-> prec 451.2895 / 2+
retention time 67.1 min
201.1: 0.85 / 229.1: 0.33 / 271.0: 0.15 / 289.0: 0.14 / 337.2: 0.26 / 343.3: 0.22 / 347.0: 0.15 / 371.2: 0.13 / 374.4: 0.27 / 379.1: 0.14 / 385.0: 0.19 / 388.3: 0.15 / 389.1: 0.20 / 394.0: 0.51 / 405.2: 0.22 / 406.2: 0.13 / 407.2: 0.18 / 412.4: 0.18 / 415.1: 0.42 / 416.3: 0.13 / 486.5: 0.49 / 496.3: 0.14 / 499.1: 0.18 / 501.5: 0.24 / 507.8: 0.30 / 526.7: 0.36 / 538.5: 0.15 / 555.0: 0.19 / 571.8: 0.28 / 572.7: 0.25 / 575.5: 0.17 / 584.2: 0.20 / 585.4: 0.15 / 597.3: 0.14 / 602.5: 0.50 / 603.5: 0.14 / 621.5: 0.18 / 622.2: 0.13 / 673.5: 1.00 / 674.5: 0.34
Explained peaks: 388.3 is y3 +LKK, 501.5 is y4 +L, 602.5 is y5 +T, 673.5 is y6 +A, 337.2 is y6(2+), 394.0 is y7(2+) +L, 229.1 is b2 +DL, 496.3 is b5-H2O, 201.1 is a2, 603.5 is y5 isotope, 674.5 is y6 isotope
First choice: DLATLLKK
ID confidence: 0.99
Modifications: none
Theoretical neutral mass: 900.5644 Da
Mass error: +0.0 ppm
Protein: Uncharacterized protein C1565.05 (SPAC1565.05, Q9P3A9)
Organism: Schizosaccharomyces pombe
Order not fixed by the main ion series: L6-K8

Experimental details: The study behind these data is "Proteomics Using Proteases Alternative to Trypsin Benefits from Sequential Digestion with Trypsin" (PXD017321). Sample species: Schizosaccharomyces pombe OY26. The sample: strain: oy26; material: whole cell lysate; extract: in-gel digest with AspN. The digesting enzyme was Asp-N. Spectra from LTQ Orbitrap Elite, fragmentation method CID. Fragments were measured at unit resolution, so match them within 0.5 m/z.